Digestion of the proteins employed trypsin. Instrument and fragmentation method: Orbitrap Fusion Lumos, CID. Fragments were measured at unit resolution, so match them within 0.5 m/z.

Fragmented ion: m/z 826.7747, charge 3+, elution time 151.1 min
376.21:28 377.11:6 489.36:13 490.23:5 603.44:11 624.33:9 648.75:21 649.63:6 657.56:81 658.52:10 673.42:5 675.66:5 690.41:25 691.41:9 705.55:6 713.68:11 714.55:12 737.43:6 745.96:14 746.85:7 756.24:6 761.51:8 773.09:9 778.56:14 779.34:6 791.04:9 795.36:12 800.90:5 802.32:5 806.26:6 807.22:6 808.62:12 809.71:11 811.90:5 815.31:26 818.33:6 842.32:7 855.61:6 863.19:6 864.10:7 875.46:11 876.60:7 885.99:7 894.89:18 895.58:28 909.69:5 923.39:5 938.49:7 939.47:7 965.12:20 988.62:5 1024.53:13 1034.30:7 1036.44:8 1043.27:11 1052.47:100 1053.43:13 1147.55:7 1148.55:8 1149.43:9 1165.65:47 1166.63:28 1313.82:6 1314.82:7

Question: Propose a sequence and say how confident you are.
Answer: QQFEGYGLEIPDILNASNLK[TMT6plex] (prob. 0.99)

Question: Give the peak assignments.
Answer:
- y1 or a3, 376.21
- y2, 489.36
- y2 13C, 490.23
- y3, 603.44
- y10++, 657.56
- y4-NH3, 673.42
- y4, 690.41
- y4 13C, 691.41
- b13++, 745.96
- y5, 761.51
- y12++, 778.56
- b14++, 802.32
- y6, 875.46
- y6 13C, 876.60
- b16-H2O++, 885.99
- b16++, 894.89
- b8, 923.39
- b17++, 938.49
- y7, 988.62
- b19-H2O++, 1043.27
- b9, 1052.47
- b9 13C, 1053.43
- b10-H2O, 1147.55
- b10-NH3, 1148.55
- b10, 1165.65
- b10 13C, 1166.63
- y10, 1313.82

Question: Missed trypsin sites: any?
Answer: It has none.

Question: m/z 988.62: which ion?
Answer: It is y7 at m/z 988.62: the last 7 residues (LNASNLK), charge 1+.

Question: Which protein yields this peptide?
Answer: Translation machinery-associated protein 16 (TMA16, Q96EY4), residues 122 to 141.

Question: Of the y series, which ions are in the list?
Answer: y2, y3, y4, y5, y6, y7, y10 and y12.